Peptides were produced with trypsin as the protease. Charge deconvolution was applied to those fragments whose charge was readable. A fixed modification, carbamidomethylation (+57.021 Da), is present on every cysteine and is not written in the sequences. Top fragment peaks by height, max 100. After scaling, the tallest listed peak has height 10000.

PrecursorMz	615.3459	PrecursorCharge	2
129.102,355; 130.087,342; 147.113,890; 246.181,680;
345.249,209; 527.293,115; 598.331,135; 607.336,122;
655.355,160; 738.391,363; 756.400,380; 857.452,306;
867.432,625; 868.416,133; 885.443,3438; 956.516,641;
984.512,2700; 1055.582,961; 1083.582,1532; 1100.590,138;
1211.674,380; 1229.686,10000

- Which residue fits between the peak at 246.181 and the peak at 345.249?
  Between the peaks lies a gap of 99.068, matching valine (V), for which the residue mass is 99.068.

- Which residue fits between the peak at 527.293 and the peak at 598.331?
  The peaks are 71.038 apart, matching alanine (A) with residue mass 71.037.

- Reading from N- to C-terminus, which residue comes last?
  That is lysine (K).

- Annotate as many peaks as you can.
    147.113 y1
  246.181 y2
  345.249 y3
  527.293 b4
  598.331 b5
  655.355 b6
  756.400 b7
  885.443 b8
  984.512 b9
  1083.582 b10
  129.102 y1-H2O
  130.087 y1-NH3
  1055.582 y10-H2O
  738.391 b7-H2O
  867.432 b8-H2O
  868.416 b8-NH3
  857.452 a8
  956.516 a9
  1229.686 p

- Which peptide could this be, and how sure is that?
  RIQEAGTEVVK
Est. probability: 0.99

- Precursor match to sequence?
  The deviation from the calculated m/z of 615.3461 is -0.2 ppm.

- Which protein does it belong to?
  Malate dehydrogenase (LOC118274552, A0A9R0EP79, Spodoptera frugiperda), residues 235 to 245; number of other genes with the same peptide: 2.

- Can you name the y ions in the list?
  y1, y2 and y3.